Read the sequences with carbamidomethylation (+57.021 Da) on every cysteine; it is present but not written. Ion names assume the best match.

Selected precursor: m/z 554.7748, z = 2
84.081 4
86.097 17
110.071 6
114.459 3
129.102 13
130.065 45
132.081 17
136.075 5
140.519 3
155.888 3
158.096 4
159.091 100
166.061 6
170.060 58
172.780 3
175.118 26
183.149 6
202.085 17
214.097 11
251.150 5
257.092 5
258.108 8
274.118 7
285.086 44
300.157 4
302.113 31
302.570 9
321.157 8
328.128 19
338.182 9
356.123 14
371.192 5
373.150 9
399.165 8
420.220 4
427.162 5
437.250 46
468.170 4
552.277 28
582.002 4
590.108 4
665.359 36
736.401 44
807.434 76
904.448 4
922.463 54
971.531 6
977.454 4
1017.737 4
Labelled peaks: 86.10 [immonium L/I] | 136.08 [immonium Y] | 159.09 [immonium W] | 175.12 [y1] | 258.11 [internal DAA] | 274.12 [a2] | 300.16 [internal ALD] | 302.11 [b2] | 321.16 [y2-NH3] | 338.18 [y2] | 371.19 [internal DAAL] | 373.15 [b3] | 420.22 [y3-NH3] | 437.25 [y3] | 552.28 [y4] | 665.36 [y5] | 736.40 [y6] | 807.43 [y7] | 904.45 [y8-H2O] | 922.46 [y8]
Leading candidate: WDAALDVYR (almost certain)
Mods: none; Molecular formula: C51H73N13O15; Explained intensity: 61%; Bond coverage: 8 of 8; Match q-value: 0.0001; Neutral mass: 1107.535 Da; Order not fixed by the main ion series: none

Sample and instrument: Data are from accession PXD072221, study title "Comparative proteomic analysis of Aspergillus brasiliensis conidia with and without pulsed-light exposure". The material is from Aspergillus brasiliensis CBS 101740. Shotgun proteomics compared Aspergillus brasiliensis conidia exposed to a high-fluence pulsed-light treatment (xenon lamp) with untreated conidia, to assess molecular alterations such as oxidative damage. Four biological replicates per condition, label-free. Experimental condition: strain: CBS 101740; material: conidia; treatment: untreated control; dose: 0 J/cm2. Cleavage enzyme: trypsin. Measured on Q Exactive HF.